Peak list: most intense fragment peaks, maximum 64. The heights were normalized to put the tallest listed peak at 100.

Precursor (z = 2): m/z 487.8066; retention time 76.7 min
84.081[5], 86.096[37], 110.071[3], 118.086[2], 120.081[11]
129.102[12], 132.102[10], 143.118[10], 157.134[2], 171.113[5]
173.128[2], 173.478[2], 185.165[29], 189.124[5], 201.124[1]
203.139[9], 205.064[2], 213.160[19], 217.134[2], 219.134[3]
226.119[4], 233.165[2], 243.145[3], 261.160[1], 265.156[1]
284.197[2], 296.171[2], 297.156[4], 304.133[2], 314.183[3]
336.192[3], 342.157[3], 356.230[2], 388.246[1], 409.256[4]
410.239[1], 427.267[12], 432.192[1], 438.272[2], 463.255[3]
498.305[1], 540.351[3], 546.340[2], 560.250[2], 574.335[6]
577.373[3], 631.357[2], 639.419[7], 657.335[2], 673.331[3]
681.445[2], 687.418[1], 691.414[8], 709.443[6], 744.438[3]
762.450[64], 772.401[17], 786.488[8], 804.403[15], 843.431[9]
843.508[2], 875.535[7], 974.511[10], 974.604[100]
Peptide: VLANKIFGI 99%
Intensity explained: 69%; Bond coverage: 7 of 8; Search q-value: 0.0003
Ion assignments:
* 974.604 = prec
* 762.450 = y7
* 86.096 = Imm-L/I
* 185.165 = a2
* 213.160 = b2
* 427.267 = LANK internal
* 120.081 = Imm-F
* 132.102 = y1
* 691.414 = y6
* 786.488 = b7
* 875.535 = y8
* 639.419 = b6
* 189.124 = y2
* 171.113 = y2-H2O
* 84.081 = Imm-K-NH3
* 314.183 = ANK internal
* 243.145 = NK internal
* 336.192 = y3
* 577.373 = y5
* 843.508 = b8
* 438.272 = y8²⁺
* 356.230 = NKI internal
* 284.197 = b3
* 233.165 = IF-CO internal
* 261.160 = IF internal

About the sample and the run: The sample was obtained from Homo sapiens. Experimental condition: run type: fraction series; strain: SK-N-MC expressing HLA-A*02:01; material: cells; health: Ewing sarcoma; treatment: untreated; extract: HLA class I peptides (bb7.2 immunoprecipitation); fraction: 10. These are peptides measured without any protease digest. Instrument for these spectra: Orbitrap Fusion.